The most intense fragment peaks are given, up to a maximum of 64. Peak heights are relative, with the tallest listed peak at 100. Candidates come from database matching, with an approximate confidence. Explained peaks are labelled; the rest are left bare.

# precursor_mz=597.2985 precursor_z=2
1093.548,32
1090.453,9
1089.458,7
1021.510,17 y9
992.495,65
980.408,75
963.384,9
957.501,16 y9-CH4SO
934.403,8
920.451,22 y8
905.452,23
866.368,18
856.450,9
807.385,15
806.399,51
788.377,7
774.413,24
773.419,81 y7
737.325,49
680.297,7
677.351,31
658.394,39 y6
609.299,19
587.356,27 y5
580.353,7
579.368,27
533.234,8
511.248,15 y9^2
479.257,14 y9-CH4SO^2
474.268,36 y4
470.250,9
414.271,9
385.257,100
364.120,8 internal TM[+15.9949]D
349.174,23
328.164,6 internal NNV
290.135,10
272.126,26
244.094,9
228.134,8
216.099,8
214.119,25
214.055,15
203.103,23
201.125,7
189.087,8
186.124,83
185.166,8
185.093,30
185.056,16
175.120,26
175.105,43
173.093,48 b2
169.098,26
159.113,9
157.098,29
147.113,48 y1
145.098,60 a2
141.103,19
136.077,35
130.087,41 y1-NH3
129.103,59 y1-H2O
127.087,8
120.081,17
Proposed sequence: TATM[+15.9949]DAINNVK
Chance of being right: 0.99
PTMs: oxidation on M4; Formula: C48H84N14O19S; Theoretical neutral mass: 1192.5758 Da; Share of listed intensity explained: 32%; Measured neutral mass: 1192.582 Da; Order not shown by the fragments: T1-A2, N8-V10

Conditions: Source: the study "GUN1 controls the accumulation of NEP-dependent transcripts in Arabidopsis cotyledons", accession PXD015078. The sample derives from Arabidopsis thaliana. Conditions of this sample: strain: Col-0; genotype: wild type; material: seedlings (cotyledons); treatment: none (no lincomycin); time: 6 days after sowing; extract: soluble protein fraction. Enzyme used for proteolysis: trypsin. Source instrument: Q Exactive.